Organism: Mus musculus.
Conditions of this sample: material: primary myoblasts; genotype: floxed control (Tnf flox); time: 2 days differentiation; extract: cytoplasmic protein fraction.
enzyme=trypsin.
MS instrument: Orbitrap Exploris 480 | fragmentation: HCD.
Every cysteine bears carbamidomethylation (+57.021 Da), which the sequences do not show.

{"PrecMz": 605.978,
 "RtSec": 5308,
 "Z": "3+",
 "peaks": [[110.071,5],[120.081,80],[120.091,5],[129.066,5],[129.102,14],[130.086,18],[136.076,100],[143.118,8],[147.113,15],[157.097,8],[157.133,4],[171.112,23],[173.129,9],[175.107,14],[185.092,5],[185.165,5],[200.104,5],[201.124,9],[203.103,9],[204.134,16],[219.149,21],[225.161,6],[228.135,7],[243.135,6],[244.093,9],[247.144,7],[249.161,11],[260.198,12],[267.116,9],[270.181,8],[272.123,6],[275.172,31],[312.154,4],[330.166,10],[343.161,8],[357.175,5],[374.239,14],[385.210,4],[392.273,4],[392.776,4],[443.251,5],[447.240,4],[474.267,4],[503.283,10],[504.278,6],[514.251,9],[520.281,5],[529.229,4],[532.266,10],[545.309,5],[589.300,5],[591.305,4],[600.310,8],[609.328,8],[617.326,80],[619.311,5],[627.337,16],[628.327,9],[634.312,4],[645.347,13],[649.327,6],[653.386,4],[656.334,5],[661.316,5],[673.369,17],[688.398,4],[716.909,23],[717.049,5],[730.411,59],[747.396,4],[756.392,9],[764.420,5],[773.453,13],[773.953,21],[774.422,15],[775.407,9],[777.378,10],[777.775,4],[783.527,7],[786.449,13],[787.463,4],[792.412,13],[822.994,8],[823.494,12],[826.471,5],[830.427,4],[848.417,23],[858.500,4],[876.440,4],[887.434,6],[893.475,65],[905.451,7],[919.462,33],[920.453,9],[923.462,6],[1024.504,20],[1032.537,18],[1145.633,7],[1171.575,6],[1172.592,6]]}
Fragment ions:
- 147.113: y1 +K
- 204.134: y2 +G
- 275.172: y3 +A
- 374.239: y4 +V
- 503.283: y5 +E
- 617.326: y6 +N
- 730.411: y7 +L
- 893.475: y8 +Y
- 447.240: y8^2+
- 1171.575: y10 +FM
- 203.103: b2 +TT
- 532.266: b5 +SLE
- 645.347: b6 +L
- 792.412: b7 +F
- 923.462: b8 +M
- 129.102: y1-18
- 130.086: y1-17
- 876.440: y8-17
- 185.092: b2-18
- 272.123: b3-18
- 385.210: b4-18
- 514.251: b5-18
- 627.337: b6-18
- 905.451: b8-18
- 175.107: a2
- 764.420: a7
- 129.066: internal-AG
- 143.118: internal-VA-28
- 171.112: internal-VA
- 173.129: internal-SL-28
- 201.124: internal-SL
- 228.135: internal-LN
- 243.135: internal-LE
- 244.093: internal-NE
- 312.154: internal-SLE-18
- 330.166: internal-SLE
- 343.161: internal-NEV
- 357.175: internal-LNE
- 443.251: internal-SLEL
- 120.081: immonium F
- 136.076: immonium Y
Top candidate: TTSLELFMYLNEVAGK
Certainty: 99%
Other candidates: none close
Backbone bonds with an ion: 12 of 15; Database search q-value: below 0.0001; Protein match: Argininosuccinate synthase (Ass1, P16460); Protein positions: 245-260; Protein's organism: Mus musculus; Measured neutral mass: 1814.912 Da
Probably mixed in: FVGGIAQIIAAQEEMLK/3 at m/z 606.67, with b2 247.144, y2 260.198, y4 520.281, b6 545.309, y5 649.327, b7 673.369, y6 777.378, b8 786.449, y7 848.417, y8 919.462, y9 1032.537